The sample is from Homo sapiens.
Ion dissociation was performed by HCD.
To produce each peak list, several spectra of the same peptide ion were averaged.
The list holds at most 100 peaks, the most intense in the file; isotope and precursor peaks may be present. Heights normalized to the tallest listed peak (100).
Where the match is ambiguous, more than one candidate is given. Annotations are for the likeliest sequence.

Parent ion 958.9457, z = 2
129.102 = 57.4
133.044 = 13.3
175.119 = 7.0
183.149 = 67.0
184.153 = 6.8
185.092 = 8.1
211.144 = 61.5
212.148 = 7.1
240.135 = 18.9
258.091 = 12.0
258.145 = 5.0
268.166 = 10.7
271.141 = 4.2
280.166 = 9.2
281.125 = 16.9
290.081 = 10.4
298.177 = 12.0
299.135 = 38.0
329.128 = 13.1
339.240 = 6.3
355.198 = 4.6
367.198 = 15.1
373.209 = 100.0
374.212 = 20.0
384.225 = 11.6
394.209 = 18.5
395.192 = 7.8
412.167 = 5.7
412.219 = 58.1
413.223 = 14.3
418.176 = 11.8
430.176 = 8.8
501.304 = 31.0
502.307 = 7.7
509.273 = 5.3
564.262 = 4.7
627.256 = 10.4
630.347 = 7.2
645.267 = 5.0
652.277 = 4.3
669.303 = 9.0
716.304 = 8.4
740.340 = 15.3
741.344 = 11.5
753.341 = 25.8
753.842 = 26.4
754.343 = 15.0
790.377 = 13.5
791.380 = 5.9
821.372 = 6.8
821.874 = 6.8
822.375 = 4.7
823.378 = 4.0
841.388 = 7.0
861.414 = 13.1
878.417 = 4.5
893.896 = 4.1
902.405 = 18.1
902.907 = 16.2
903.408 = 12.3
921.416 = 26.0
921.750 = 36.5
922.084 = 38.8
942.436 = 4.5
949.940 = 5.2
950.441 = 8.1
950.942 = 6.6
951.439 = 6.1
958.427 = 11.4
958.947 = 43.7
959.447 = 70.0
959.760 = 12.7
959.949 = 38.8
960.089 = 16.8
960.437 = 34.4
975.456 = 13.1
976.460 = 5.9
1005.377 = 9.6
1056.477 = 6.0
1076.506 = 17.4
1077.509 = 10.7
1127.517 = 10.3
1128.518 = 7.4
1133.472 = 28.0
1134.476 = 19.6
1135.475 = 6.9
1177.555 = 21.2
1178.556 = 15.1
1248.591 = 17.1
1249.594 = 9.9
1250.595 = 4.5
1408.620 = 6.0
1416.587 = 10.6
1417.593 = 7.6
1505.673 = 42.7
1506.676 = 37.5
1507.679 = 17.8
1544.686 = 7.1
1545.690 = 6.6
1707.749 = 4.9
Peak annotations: 373.209 y4 | 501.304 y5 +K | 630.347 y6 +E | 790.377 y7 +C(cam) | 861.414 y8 +A | 975.456 y9 +N | 1076.506 y10 +T | 1177.555 y11 +T | 1248.591 y12 +A | 1408.620 y13 +C(cam) | 1505.673 y14 +P | 753.341 y14^2+ | 902.405 y17^2+ +PSN | 211.144 b2 +LP | 298.177 b3 +S | 412.219 b4 +N | 509.273 b5 +P | 669.303 b6 +C(cam) | 740.340 b7 +A | 841.388 b8 +T | 942.436 b9 +T | 1056.477 b10 +N | 1127.517 b11 +A | 1416.587 b13 +C(cam)E | 1544.686 b14 +K | 821.372 b15^2+ +P | 258.145 y3-18 | 355.198 y4-18 | 893.896 y17-17^2+ | 280.166 b3-18 | 394.209 b4-18 | 395.192 b4-17 | 652.277 b6-17 | 183.149 a2 | 384.225 a4 | 949.940 p-18^2+ | 950.441 p-17^2+ | 958.947 p^2+ | 185.092 internal PS | 258.091 internal PC(cam) | 268.166 internal PIG | 281.125 internal PSN-18 | 290.081 internal C(cam)E | 299.135 internal PSN | 329.128 internal PC(cam)A | 339.240 internal KPI | 418.176 internal C(cam)EK | 430.176 internal PC(cam)AT | 627.256 internal PSNPC(cam)A | 645.267 internal PC(cam)ATTN | 133.044 imm. C(cam) | 184.153 a2 13C | 212.148 b2 13C | 374.212 y4 13C | 413.223 b4 13C | 502.307 y5 13C | 741.344 b7 13C | 753.842 y14^2+ 13C | 754.343 y14^2+ 13C2 | 791.380 y7 13C | 821.874 b15^2+ 13C | 822.375 b15^2+ 13C2 | 902.907 y17^2+ 13C | 903.408 y17^2+ 13C2 | 950.942 p-17^2+ 13C | 951.439 p-17^2+ 13C2 | 959.447 p^2+ 13C | 959.949 p^2+ 13C2 | 960.437 p^2+ 13C3 | 976.460 y9 13C | 1077.509 y10 13C | 1128.518 b11 13C | 1178.556 y11 13C | 1249.594 y12 13C | 1250.595 y12 13C2 | 1417.593 b13 13C | 1506.676 y14 13C | 1507.679 y14 13C2 | 1545.690 b14 13C
Likeliest peptide: LPSNPC(cam)ATTNAC(cam)EKPIGS (very strong, 99%)
Elemental formula: C78H129N23O29S2
Theoretical neutral mass: 1915.8768 Da
Cleavages seen: 15 of 17
Protein: Keratin, type I cuticular Ha3-II (KRT33B, Q14525)
Location: 367-384
Organism: Homo sapiens